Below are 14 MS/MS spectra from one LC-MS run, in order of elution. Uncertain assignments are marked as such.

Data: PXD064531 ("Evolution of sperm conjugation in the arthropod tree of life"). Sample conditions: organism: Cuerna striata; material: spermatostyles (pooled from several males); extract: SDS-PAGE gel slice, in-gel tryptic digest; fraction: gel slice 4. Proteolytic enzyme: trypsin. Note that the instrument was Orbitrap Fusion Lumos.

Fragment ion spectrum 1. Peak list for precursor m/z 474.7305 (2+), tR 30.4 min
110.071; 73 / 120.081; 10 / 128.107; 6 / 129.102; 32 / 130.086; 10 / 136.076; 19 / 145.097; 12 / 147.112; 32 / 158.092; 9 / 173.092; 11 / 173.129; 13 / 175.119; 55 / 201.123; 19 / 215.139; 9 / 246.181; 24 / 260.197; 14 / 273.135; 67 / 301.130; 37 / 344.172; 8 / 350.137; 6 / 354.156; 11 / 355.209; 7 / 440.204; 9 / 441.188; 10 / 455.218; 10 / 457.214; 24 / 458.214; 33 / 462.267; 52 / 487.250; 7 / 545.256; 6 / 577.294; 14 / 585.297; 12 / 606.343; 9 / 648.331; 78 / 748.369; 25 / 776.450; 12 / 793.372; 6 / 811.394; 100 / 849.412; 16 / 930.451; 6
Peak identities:
y_7 811.394
y_6 648.331
Imm-H 110.071
a_2 273.135
y_1 175.119
y_4 462.267
b_2 301.130
int(LS) 201.123
Imm-Y 136.076
y_5 577.294
int(LS-CO) 173.129
b_3-H2O 354.156
y_1-NH3 158.092
a_3 344.172
int(YAD) 350.137
Match: HYADLSSR
P(correct): 0.99
Error: +0.4 ppm; Stretches of unproven order: L5-S7

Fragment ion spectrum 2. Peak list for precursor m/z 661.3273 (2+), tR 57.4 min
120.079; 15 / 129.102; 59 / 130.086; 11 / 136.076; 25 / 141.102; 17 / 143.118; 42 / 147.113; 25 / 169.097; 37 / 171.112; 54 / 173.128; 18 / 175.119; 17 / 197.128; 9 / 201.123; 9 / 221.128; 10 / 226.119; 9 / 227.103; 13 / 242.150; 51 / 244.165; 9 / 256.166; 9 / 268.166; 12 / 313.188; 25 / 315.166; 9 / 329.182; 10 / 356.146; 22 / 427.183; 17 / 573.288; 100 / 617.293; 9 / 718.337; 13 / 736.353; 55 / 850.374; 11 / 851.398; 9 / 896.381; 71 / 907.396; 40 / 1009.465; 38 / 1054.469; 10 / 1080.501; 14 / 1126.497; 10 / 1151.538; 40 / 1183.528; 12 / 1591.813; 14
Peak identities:
y_5 573.288
y_7 896.381
y_1-H2O 129.102
y_6 736.353
b_2 171.112
b_3 242.150
a_2 143.118
y_10 1151.538
y_8 1009.465
y_1 147.113
Imm-Y 136.076
b_4 313.188
int(PEE) 356.146
int(PEEA) 427.183
y_9 1080.501
y_6-H2O 718.337
int(PE) 227.103
y_1-NH3 130.086
y_3-H2O 329.182
y_11-NH3++ 617.293
y_2-NH3 201.123
int(AAI) 256.166
Match: AVAAIC[Carbamidomethyl]YPEEAK
P(correct): 0.99
Error: +1.3 ppm; Stretches of unproven order: A1-V2, P8-A11

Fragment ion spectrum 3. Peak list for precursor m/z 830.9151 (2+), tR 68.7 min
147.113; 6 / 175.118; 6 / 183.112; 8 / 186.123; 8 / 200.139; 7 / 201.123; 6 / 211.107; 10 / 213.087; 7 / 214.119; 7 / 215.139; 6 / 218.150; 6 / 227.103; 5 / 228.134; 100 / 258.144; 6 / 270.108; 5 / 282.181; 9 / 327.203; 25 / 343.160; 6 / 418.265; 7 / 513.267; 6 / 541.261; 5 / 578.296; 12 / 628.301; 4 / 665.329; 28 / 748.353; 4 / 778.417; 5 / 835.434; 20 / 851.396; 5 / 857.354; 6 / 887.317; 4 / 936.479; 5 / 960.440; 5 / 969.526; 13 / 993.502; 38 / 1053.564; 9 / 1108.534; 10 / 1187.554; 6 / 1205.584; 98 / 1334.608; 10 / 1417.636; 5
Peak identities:
b_2 228.134
y_12 1205.584
y_10 993.502
y_6 665.329
b_3 327.203
y_8 835.434
y_5 578.296
y_11 1108.534
b_2-NH3 211.107
int(NV-CO) 186.123
y_4 418.265
int(NV) 214.119
int(PD) 213.087
a_2 200.139
int(NVE) 343.160
y_2 218.150
y_2-NH3 201.123
y_1 147.113
int(GLS) 258.144
y_9 936.479
int(PDG) 270.108
int(PDGTGL) 541.261
y_7 778.417
int(EP) 227.103
Match: INVEPDGTGLSC[Carbamidomethyl]SLAK
P(correct): 0.99
Error: +1.1 ppm; Stretches of unproven order: I1-N2, S13-L14

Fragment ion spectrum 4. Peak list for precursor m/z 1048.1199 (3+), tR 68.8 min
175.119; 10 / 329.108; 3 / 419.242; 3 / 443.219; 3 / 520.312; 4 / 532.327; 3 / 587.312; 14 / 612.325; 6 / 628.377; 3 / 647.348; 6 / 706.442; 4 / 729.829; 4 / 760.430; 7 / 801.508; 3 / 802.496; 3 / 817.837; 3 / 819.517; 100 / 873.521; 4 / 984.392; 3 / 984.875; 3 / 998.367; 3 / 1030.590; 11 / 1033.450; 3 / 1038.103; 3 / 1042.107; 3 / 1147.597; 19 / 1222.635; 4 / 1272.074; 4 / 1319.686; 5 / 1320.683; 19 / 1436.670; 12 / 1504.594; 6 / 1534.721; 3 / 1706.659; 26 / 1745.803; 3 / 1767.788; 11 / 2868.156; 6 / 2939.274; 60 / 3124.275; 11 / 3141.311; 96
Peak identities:
b_14 1706.659
y_11 1147.597
y_13 1436.670
y_1 175.119
y_22-NH3++ 1272.074
y_16 1745.803
b_16++ 998.367
precursor-H2O+++ 1042.107
y_6 628.377
Match: SDC[Carbamidomethyl]GYPEC[Carbamidomethyl]IHRPPDC[Carbamidomethyl]EPSTFSPVTGVR plus a sodium ion in place of a proton (+21.982 Da), site not determined
P(correct): 0.40

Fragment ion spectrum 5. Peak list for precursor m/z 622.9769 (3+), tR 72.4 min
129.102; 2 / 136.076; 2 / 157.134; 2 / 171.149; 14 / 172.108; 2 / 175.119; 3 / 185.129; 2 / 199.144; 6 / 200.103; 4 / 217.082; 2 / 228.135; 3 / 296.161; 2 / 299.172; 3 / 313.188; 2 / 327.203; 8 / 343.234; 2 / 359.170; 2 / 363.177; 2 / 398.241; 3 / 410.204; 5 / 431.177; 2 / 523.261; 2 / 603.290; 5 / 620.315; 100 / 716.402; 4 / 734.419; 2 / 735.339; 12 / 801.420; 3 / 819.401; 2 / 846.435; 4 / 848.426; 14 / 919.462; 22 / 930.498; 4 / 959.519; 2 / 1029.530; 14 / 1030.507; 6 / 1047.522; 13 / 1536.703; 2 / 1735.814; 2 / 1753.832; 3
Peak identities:
y_16 1753.832
y_16-H2O 1735.814
y_3 343.234
y_1-H2O 129.102
a_2 157.134
b_3-H2O 296.161
b_2 185.129
y_14-NH3 1536.703
Match: IAEEEGVIASFDPKPVK with a calcium ion in place of two protons (+37.947 Da) (unlocalised)
P(correct): 0.35

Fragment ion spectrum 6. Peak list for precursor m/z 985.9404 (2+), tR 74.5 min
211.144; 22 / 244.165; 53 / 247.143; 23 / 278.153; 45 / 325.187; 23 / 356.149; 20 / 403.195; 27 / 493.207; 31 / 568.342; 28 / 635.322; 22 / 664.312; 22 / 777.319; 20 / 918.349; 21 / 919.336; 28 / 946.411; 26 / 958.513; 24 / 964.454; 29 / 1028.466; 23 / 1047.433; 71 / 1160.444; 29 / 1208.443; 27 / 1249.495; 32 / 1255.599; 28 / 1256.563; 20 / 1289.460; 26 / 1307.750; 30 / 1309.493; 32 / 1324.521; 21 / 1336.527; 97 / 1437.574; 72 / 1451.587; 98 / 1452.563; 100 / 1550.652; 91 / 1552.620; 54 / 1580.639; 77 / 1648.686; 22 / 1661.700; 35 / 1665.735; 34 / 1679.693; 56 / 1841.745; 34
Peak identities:
y_11 1336.527
y_13 1550.652
b_13 1580.639
y_12 1437.574
y_8 1047.433
y_14 1679.693
y_2 278.153
y_14-H2O 1661.700
y_10 1249.495
b_3-H2O 403.195
Match: KYELTSSDENFDEIMK, carrying a sodium ion in place of a proton (+21.982 Da) at an undetermined site
P(correct): 0.90

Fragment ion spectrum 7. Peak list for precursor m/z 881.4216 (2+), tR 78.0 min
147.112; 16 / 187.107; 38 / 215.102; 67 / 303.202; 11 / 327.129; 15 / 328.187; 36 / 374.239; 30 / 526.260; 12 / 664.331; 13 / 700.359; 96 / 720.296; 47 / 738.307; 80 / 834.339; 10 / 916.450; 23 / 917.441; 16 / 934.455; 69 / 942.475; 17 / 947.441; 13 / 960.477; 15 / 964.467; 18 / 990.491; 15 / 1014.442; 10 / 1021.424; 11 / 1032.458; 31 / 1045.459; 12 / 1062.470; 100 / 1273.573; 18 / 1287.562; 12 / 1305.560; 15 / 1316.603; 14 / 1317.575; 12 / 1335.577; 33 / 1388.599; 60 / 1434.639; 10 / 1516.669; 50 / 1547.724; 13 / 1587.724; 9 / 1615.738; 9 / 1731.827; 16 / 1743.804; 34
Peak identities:
b_11 1062.470
y_7 700.359
b_2 215.102
b_14 1388.599
b_16 1516.669
a_2 187.107
b_3 328.187
y_14 1335.577
y_4 374.239
b_13 1273.573
y_1 147.112
int(PND) 327.129
y_16 1547.724
y_14-H2O 1317.575
y_3 303.202
y_10 1021.424
y_15 1434.639
a_17 1587.724
b_17 1615.738
Match: DVLVGGLSPADPNDAGVK plus a calcium ion in place of two protons (+37.947 Da), site not determined
P(correct): 0.90

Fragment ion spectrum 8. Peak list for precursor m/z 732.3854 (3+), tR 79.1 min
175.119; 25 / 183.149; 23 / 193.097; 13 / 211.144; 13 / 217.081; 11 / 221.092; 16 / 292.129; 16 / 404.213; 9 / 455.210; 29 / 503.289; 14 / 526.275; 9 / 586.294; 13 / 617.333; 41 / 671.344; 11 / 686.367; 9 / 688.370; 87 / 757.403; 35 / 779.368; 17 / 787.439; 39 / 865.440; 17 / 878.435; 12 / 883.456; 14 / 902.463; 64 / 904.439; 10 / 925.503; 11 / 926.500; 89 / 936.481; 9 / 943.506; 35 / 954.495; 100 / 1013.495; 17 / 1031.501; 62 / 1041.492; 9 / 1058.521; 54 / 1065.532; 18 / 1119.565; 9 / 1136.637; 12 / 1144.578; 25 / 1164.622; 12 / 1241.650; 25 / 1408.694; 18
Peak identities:
b_9 954.495
a_9 926.500
y_6 688.370
y_8 902.463
y_9 1031.501
y_5 617.333
y_7 787.439
int(PLED) 455.210
y_11 1241.650
y_10 1144.578
y_1 175.119
int(PL-CO) 183.149
b_13 1408.694
b_8-H2O 865.440
y_9-H2O 1013.495
b_8 883.456
y_4 503.289
b_5 586.294
int(PL) 211.144
a_11 1136.637
b_11 1164.622
y_6-NH3 671.344
b_2 217.081
b_10++ 526.275
b_9-H2O 936.481
Match: SEVNRPLSAPLEDVANSIQR
P(correct): 0.99
Error: +0.1 ppm; Stretches of unproven order: S1-E2, V3-R5, P6-S8, S17-Q19

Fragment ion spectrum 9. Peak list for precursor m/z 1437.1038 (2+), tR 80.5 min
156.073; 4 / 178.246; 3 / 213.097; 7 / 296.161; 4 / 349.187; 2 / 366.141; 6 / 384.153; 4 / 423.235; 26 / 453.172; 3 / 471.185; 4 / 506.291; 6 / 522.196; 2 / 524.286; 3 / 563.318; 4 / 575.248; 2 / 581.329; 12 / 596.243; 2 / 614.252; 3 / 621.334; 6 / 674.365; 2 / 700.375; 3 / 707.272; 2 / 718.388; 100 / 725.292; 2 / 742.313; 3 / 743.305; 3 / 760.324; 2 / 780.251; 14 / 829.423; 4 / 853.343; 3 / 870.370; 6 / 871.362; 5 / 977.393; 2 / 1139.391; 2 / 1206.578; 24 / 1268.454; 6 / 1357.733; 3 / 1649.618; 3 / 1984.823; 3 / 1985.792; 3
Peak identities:
y_7 718.388
y_4 423.235
y_11 1206.578
int(PDYC[Carbamidomethyl]ED) 780.251
y_2 213.097
b_10-H2O 870.370
y_6 621.334
b_10-NH3 871.362
int(PPT) 296.161
int(PPTPLG) 563.318
b_6-NH3 471.185
b_5-NH3 384.153
y_8-H2O 829.423
y_7-H2O 700.375
y_5 524.286
y_17 1985.792
b_8-H2O 614.252
b_9-H2O 742.313
b_9-NH3 743.305
b_16-H2O 1649.618
b_7 575.248
b_9 760.324
Match: QGGTGSSGQQPDYC[Carbamidomethyl]EDPDFEPPTPLGH
P(correct): 0.90
Error: +1.7 ppm; Stretches of unproven order: Q1-S7, G8-Q9, P11-D16, P17-E20, P24-L25, G26-H27

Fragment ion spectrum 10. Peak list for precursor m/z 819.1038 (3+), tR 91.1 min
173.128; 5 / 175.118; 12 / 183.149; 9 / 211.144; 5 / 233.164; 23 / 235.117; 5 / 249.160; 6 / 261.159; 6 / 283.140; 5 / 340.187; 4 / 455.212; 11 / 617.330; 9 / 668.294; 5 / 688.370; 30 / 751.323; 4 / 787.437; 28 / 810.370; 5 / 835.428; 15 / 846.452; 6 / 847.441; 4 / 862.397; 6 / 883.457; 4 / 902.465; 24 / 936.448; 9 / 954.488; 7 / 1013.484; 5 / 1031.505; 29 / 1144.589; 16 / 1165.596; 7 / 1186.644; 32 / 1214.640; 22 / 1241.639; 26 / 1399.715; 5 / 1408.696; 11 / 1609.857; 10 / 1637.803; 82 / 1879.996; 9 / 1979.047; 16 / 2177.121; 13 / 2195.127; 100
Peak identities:
y_20 2195.127
a_11 1186.644
y_6 688.370
y_9 1031.505
y_7 787.437
y_11 1241.639
y_8 902.465
a_2 233.164
b_11 1214.640
y_18 1979.047
y_10 1144.589
y_20-H2O 2177.121
y_1 175.118
int(PLED) 455.212
y_15 1609.857
y_5 617.330
y_17 1879.996
int(PL-CO) 183.149
b_2 261.159
b_7 846.452
int(PL) 211.144
y_13 1399.715
y_9-H2O 1013.484
int(PLE) 340.187
Match: FLSEVNRPLSAPLEDVANSIQR
P(correct): 0.99
Error: +1.2 ppm; Stretches of unproven order: F1-L2, S3-E4, N6-R7, P8-L9, S10-A11, N18-Q21

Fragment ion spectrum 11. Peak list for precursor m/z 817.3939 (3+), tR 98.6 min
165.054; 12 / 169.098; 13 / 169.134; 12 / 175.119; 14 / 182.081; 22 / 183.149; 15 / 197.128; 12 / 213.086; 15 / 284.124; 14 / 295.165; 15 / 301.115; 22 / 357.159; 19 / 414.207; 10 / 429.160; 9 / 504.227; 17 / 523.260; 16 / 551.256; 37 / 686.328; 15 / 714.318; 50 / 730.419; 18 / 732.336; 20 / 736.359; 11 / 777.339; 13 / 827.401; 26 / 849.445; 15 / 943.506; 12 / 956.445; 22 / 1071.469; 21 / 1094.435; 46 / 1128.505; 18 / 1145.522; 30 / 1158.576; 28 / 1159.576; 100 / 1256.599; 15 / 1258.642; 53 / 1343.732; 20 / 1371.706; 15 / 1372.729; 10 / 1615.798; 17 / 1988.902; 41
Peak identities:
y_20-NH3++ 1159.576
b_6 714.318
b_5 551.256
b_7 827.401
y_1 182.081
b_3 301.115
int(PVC[Carbamidomethyl]) 357.159
int(PVC[Carbamidomethyl]F) 504.227
a_5 523.260
y_2 295.165
a_6 686.328
b_7++ 414.207
Match: DANIHYIDN[Deamidated]GKPVC[Carbamidomethyl]FIEPALY
P(correct): 0.90
Error: -1.0 ppm; Stretches of unproven order: D1-N3, I4-H5, D8-A19

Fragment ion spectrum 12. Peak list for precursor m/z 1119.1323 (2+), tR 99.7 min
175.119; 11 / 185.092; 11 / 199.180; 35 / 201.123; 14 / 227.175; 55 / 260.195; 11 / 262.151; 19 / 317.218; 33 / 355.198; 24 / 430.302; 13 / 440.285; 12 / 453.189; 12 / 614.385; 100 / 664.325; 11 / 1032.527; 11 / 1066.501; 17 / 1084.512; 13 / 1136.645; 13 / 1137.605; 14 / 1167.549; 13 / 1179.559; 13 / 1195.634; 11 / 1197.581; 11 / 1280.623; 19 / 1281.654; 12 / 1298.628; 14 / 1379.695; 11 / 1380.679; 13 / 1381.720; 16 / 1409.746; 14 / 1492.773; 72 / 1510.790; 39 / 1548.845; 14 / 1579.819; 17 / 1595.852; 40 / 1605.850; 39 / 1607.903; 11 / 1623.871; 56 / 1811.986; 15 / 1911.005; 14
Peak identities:
y_6 614.385
b_13-H2O 1492.773
b_14 1623.871
b_2 227.175
b_14-H2O 1605.850
b_13 1510.790
a_2 199.180
y_3 317.218
int(PSIG) 355.198
int(VT) 201.123
b_12 1409.746
y_4 430.302
int(PS) 185.092
y_2 260.195
Match: ILVTSTDVIH[Carbamidomethyl]SWTIPSIGIK
P(correct): 0.35

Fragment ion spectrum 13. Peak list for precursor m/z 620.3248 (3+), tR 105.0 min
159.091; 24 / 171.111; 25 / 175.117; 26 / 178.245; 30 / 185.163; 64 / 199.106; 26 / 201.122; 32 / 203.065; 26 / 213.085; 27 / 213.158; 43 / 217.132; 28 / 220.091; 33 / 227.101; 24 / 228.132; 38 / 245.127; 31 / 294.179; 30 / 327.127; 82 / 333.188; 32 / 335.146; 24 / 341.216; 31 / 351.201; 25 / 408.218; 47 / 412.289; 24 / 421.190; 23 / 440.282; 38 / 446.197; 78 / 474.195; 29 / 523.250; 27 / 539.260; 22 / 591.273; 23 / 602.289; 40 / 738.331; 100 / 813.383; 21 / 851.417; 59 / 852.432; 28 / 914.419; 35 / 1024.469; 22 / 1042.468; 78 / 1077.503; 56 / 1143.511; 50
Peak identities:
y_5 738.331
int(NN[Deamidated]P) 327.127
a_2 185.163
y_6 851.417
y_8 1077.503
b_2 213.158
int(VAG) 228.132
b_5 440.282
y_2 333.188
b_4 341.216
a_5 412.289
Imm-W 159.091
y_4 591.273
y_8++ 539.260
Match: IVAGVLNN[Deamidated]PELFEEWK
P(correct): 0.50
Could also be: IVAGVLN[Deamidated]NPELFEEWK (prob. 0.40)

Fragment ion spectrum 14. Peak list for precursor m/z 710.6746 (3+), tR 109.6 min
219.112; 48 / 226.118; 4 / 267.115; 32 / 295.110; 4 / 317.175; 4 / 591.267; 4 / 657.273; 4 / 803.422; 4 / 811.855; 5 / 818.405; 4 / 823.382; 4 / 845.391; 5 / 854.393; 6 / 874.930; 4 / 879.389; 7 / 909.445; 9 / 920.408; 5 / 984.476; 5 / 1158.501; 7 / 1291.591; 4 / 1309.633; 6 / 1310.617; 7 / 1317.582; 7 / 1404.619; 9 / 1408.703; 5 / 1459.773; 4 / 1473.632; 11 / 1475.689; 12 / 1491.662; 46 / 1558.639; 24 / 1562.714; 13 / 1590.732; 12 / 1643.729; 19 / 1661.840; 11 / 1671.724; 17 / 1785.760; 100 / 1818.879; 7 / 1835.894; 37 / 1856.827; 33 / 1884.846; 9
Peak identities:
b_16 1785.760
y_17 1835.894
a_17 1856.827
a_2 267.115
b_14 1558.639
a_15 1643.729
b_15 1671.724
y_15 1661.840
y_17-H2O++ 909.445
b_17 1884.846
y_17-NH3 1818.879
y_11 1309.633
y_12 1408.703
b_2 295.110
y_16++ 874.930
Match: YMSSGPVVPMVWEGLNVVK plus a calcium ion in place of two protons (+37.947 Da), site not determined
P(correct): 0.90